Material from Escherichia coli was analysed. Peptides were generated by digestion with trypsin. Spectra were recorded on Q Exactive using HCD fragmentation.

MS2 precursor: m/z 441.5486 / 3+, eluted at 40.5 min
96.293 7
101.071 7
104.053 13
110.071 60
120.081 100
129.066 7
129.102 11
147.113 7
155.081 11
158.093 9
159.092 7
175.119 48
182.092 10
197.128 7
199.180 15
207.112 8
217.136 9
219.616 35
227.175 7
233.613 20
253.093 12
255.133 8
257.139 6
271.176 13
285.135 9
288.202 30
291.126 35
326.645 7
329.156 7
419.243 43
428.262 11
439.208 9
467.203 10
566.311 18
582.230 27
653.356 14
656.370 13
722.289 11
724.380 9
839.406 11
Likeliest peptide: QAFHDASFMLR
Chance of being right: 99%
Modified residues: none
Precursor error: +0.2 ppm
Matched intensity: 72%
Bond coverage: 6 of 10
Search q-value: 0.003
Order not shown by the fragments: Q1-H4, A6-S7
Labelled peaks:
m/z 175.119: y1
m/z 288.202: y2
m/z 419.243: y3
m/z 566.311: y4
m/z 724.380: y6
m/z 839.406: y7
m/z 158.093: y1-NH3
m/z 271.176: y2-NH3
m/z 182.092: b2-H2O
m/z 329.156: b3-H2O
m/z 467.203: b4-NH3
m/z 233.613: b4-H2O(2+)
m/z 582.230: b5-NH3
m/z 291.126: b5-H2O(2+)
m/z 326.645: b6-H2O(2+)
m/z 101.071: a1
m/z 253.093: internal HD
m/z 257.139: internal FH-CO
m/z 285.135: internal FH
m/z 104.053: M immonium
m/z 110.071: H immonium
m/z 120.081: F immonium